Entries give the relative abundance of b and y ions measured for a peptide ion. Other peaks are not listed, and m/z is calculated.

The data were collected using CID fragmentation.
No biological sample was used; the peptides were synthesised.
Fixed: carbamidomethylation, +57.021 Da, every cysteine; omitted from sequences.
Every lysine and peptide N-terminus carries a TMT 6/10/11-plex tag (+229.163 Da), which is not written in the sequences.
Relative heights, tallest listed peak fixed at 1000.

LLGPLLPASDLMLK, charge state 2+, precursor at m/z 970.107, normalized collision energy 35
343.254(140) b1;
376.276(80) y1;
456.338(210) b2;
489.360(80) y2;
513.360(180) b3;
610.413(20) b4;
620.400(60) y3;
723.497(330) b5;
733.484(270) y4;
798.983(10) y13(2+);
836.581(650) b6;
848.511(30) y5;
935.543(50) y6;
1004.671(20) b8;
1006.580(30) y7;
1091.703(10) b9;
1103.633(1000) y8;
1206.729(170) b10;
1216.717(130) y9;
1319.814(30) b11;
1329.801(20) y10;
1426.854(240) y11;
1450.854(60) b12;
1483.876(290) y12;
1563.938(70) b13;
1596.960(160) y13

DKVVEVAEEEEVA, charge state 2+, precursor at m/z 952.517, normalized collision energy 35
345.197(20) b1;
564.855(60) b6(2+);
600.374(40) b7(2+);
664.895(80) b8(2+);
729.416(180) b9(2+);
780.422(20) y12(2+);
793.938(200) b10(2+);
801.523(20) b3;
858.459(1000) b11(2+);
900.592(30) b4;
907.993(550) b12(2+);
1029.635(40) b5;
1128.703(50) b6;
1199.740(30) b7;
1328.783(20) b8;
1457.825(10) b9;
1559.837(10) y12

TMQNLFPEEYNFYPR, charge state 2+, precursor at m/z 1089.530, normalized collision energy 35
331.218(40) b1;
435.235(50) y3;
462.258(90) b2;
582.303(50) y4;
590.317(140) b3;
607.777(20) y9(2+);
696.346(40) y5;
704.360(390) b4;
817.444(510) b5;
858.904(10) y13(2+);
859.410(270) y6;
964.512(840) b6;
988.452(220) y7;
1061.565(20) b7;
1117.495(30) y8;
1190.608(120) b8;
1214.548(1000) y9;
1319.650(120) b9;
1361.616(390) y10;
1474.700(150) y11;
1482.714(20) b10;
1588.743(120) y12;
1596.757(20) b11;
1716.802(60) y13;
1743.825(50) b12;
1847.842(60) y14;
1906.888(60) b13

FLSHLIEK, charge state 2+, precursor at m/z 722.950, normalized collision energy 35
357.710(10) b4(2+);
376.276(730) y1;
377.239(670) b1;
414.252(20) b5(2+);
434.776(30) y5(2+);
470.795(10) b6(2+);
478.292(30) y6(2+);
490.323(680) b2;
505.318(730) y2;
535.316(60) b7(2+);
577.355(610) b3;
618.402(1000) y3;
731.486(550) y4;
827.498(660) b5;
868.545(580) y5;
940.582(430) b6;
955.577(770) y6;
1068.661(420) y7;
1069.624(630) b7

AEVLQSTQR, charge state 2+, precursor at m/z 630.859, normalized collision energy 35
301.207(380) b1;
303.178(70) y2;
310.162(10) y5(2+);
366.704(10) y6(2+);
404.225(90) y3;
416.238(30) y7(2+);
430.250(1000) b2;
480.759(30) y8(2+);
491.257(270) y4;
529.318(990) b3;
619.316(230) y5;
642.402(650) b4;
732.400(530) y6;
770.461(930) b5;
831.468(830) y7;
857.493(420) b6;
958.541(220) b7;
960.511(570) y8;
1086.599(330) b8

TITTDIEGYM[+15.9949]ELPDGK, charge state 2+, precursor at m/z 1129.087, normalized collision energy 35
433.297(889) y2;
444.302(111) b2;
545.350(111) b3;
599.305(56) y8(2+);
645.377(889) y4;
646.397(278) b4;
758.461(278) y5;
761.424(1000) b5;
874.508(333) b6;
887.504(111) y6;
1003.551(611) b7;
1034.539(111) y7;
1060.572(167) b8;
1197.602(56) y8;
1223.636(333) b9;
1254.624(278) y9;
1370.671(56) b10;
1383.666(111) y10;
1496.750(278) y11;
1499.714(222) b11;
1611.777(56) y12;
1612.798(444) b12;
1813.873(56) y14;
1824.877(333) b14

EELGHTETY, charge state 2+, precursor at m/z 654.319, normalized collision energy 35
283.129(76) y2;
359.213(22) b1;
398.214(207) b5(2+);
412.171(11) y3;
448.737(348) b6(2+);
488.255(98) b2;
513.219(1000) y4;
563.783(989) b8(2+);
601.339(87) b3;
658.361(87) b4;
707.299(33) y6;
795.420(380) b5;
820.384(33) y7;
896.468(130) b6;
1025.510(43) b7

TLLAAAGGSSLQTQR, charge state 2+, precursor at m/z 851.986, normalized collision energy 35
303.178(80) y2;
331.218(240) b1;
404.225(60) y3;
444.302(460) b2;
532.284(60) y4;
557.386(770) b3;
628.423(830) b4;
630.339(10) y13(2+);
645.368(80) y5;
686.881(30) y14(2+);
699.460(650) b5;
732.400(100) y6;
770.497(620) b6;
819.432(310) y7;
827.519(210) b7;
876.453(220) y8;
884.540(100) b8;
933.475(880) y9;
971.572(100) b9;
1004.512(740) y10;
1058.604(70) b10;
1075.549(890) y11;
1146.586(1000) y12;
1171.688(40) b11;
1259.670(490) y13;
1299.747(110) b12;
1372.754(260) y14;
1400.795(40) b13;
1528.853(80) b14

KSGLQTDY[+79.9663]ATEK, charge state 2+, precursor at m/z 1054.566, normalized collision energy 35
376.276(350) y1;
505.318(100) y2;
518.234(30) y6(2+);
587.428(390) b1;
594.853(50) b7(2+);
606.366(150) y3;
632.787(20) y8(2+);
674.460(160) b2;
677.403(90) y4;
689.329(40) y9(2+);
731.482(120) b3;
751.886(40) b9(2+);
761.355(20) y11(2+);
802.410(10) b10(2+);
844.566(310) b4;
866.932(30) b11(2+);
920.433(800) y5;
972.624(360) b5;
1035.460(30) y6;
1073.672(50) b6;
1136.507(210) y7;
1188.699(1000) b7;
1377.650(70) y9;
1431.729(50) b8;
1434.672(160) y10;
1502.766(100) b9;
1521.703(220) y11;
1603.813(10) b10;
1732.856(170) b11

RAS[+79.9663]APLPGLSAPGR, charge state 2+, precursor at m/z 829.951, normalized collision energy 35
329.193(180) y3;
377.714(10) y8(2+);
386.271(290) b1;
400.230(240) y4;
457.308(160) b2;
487.262(240) y5;
501.770(50) b7(2+);
518.301(20) y11(2+);
530.281(20) b8(2+);
586.823(10) b9(2+);
600.346(120) y6;
601.800(210) y12(2+);
624.307(30) b3;
630.339(30) b10(2+);
657.368(120) y7;
665.858(40) b11(2+);
695.344(180) b4;
714.384(100) b12(2+);
742.895(120) b13(2+);
754.421(970) y8;
792.397(110) b5;
867.505(90) y9;
905.481(600) b6;
964.557(980) y10;
1002.534(50) b7;
1035.595(1000) y11;
1059.555(50) b8;
1172.639(120) b9;
1202.593(130) y12;
1259.671(130) b10;
1273.630(60) y13;
1330.708(140) b11;
1427.761(10) b12;
1484.782(100) b13